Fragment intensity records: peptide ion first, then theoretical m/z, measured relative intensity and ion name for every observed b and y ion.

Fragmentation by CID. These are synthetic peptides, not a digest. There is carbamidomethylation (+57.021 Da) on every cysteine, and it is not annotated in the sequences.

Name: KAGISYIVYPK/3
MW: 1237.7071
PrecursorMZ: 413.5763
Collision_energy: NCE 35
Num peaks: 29
122.586 1 y2++
129.084 3 b3++
147.113 1 y1
200.139 1 b2
204.118 1 y3++
229.142 2 b5++
244.166 6 y2
253.652 10 y4++
257.161 1 b3
310.194 34 y5++
310.674 34 b6++
367.216 39 b7++
370.245 6 b4
391.726 15 y6++
407.229 52 y3
435.242 2 y7++
457.277 15 b5
491.784 1 y8++
498.282 2 b9++
506.297 100 y4
520.295 1 y9++
546.808 2 b10++
555.813 2 y10++
619.381 22 y5
620.340 71 b6
733.424 16 b7
782.445 1 y6
832.493 1 b8
869.477 1 y7

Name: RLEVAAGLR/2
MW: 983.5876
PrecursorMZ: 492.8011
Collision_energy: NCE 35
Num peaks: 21
175.119 49 y1
244.153 1 y5++
270.192 13 b2
285.174 4 b5++
288.203 4 y2
320.692 4 b6++
345.224 7 y3
349.203 5 b7++
358.208 1 y7++
399.235 71 b3
405.745 1 b8++
416.262 11 y4
487.299 20 y5
498.303 6 b4
569.341 34 b5
586.367 90 y6
640.378 44 b6
697.399 86 b7
715.410 58 y7
810.483 100 b8
828.494 80 y8

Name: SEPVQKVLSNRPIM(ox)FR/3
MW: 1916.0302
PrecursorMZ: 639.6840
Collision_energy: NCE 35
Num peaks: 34
217.082 3 b2
235.115 1 y3++
314.135 1 b3
322.187 1 y2
335.182 1 b6++
340.183 1 y5++
413.203 1 b4
418.234 1 y6++
441.258 1 b8++
469.223 1 y3
475.255 2 y7++
484.774 1 b9++
518.771 5 y8++
575.313 8 y9++
582.307 1 y4
619.846 3 b11++
624.848 13 y10++
668.373 1 b12++
669.357 1 b6
679.360 3 y5
688.895 12 y11++
752.924 41 y12++
768.425 1 b7
798.432 1 b14++
802.459 6 y13++
850.985 100 y14++
881.509 1 b8
915.506 1 y15++
949.504 1 y7
968.541 1 b9
1036.536 1 y8
1082.584 1 b10
1149.620 1 y9
1238.685 1 b11